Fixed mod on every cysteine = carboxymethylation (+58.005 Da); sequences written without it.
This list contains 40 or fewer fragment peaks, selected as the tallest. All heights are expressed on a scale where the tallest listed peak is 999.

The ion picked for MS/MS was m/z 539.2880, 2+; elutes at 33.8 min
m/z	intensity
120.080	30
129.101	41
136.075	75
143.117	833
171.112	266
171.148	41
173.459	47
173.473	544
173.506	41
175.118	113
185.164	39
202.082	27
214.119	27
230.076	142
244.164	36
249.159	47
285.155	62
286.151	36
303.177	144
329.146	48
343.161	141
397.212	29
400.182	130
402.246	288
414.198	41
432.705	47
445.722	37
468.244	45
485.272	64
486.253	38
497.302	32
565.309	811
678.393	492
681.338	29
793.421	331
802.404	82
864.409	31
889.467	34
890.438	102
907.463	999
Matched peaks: 175.118 (y1+ +R), 303.177 (y2+ +Q), 402.246 (y3+ +V), 565.309 (y4+ +Y), 678.393 (y5+ +L), 793.421 (y6+ +D), 397.212 (y6++), 907.463 (y7+ +N), 171.112 (b2+ +AV), 285.155 (b3+ +N), 400.182 (b4+ +D), 286.151 (y2-NH3+), 890.438 (y7-NH3+), 445.722 (y7-NH3++), 143.117 (a2+), 202.082 (ND-CO internal), 214.119 (VN internal), 230.076 (ND internal), 329.146 (VND internal), 343.161 (NDL internal), 136.075 (Y immonium)
Top hit: AVNDLYVQR [0.99]
Modified residues: none; Formula: C47H76N14O15; Precursor error: -0.0 ppm; Matched intensity: 80%; Bond coverage: 7 of 8; Measured neutral mass: 1076.561 Da; Stretches of unproven order: A1-V2

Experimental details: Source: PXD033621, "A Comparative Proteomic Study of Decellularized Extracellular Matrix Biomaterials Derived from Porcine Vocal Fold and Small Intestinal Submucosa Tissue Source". The material is from Sus scrofa. Recorded for this sample: material: vocal fold; treatment: native (not decellularized). The digest was prepared with trypsin. For these measurements the instrument was Orbitrap Fusion.